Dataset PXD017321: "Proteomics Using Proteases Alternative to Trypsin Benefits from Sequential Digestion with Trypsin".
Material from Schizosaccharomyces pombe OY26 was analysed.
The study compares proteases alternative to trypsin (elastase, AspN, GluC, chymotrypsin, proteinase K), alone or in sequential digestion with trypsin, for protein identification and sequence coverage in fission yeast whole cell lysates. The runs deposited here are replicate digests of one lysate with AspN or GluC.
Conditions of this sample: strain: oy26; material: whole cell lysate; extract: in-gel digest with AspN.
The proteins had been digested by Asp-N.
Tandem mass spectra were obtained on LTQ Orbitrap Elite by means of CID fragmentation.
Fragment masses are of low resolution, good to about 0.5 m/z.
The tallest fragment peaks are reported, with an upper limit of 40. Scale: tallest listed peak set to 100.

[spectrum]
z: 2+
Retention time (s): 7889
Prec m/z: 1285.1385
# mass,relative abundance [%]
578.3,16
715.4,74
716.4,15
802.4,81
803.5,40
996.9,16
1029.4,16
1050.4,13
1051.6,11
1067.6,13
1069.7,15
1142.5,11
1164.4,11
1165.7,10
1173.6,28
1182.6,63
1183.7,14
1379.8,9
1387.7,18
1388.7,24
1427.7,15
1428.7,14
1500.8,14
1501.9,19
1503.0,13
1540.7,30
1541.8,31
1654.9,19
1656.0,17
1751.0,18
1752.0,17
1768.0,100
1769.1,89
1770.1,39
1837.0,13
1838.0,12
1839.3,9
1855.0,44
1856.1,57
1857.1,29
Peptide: DAKVGPSEATLLNMLNISPFTYGM (fairly high, 90%)
Modified residues: none; Precursor mass error: +0.8 ppm; Share of listed intensity explained: 75%; Backbone bonds with an ion: 7 of 23; Taxon: Schizosaccharomyces pombe; Order taken from the database: D1-L11, N13-M14, P19-M24
Fragment assignments: 715.4 is y6, 802.4 is y7, 1029.4 is y9, 1142.5 is y10, 1387.7 is y12, 1500.8 is y13, 1069.7 is b11, 1182.6 is b12, 1427.7 is b14, 1540.7 is b15, 1654.9 is b16, 1768.0 is b17, 1855.0 is b18, 1751.0 is b17-17, 1837.0 is b18-18, 716.4 is y6 13C, 803.5 is y7 13C, 1183.7 is b12 13C, 1428.7 is b14 13C, 1541.8 is b15 13C, 1656.0 is b16 13C, 1752.0 is b17-17 13C, 1769.1 is b17 13C, 1856.1 is b18 13C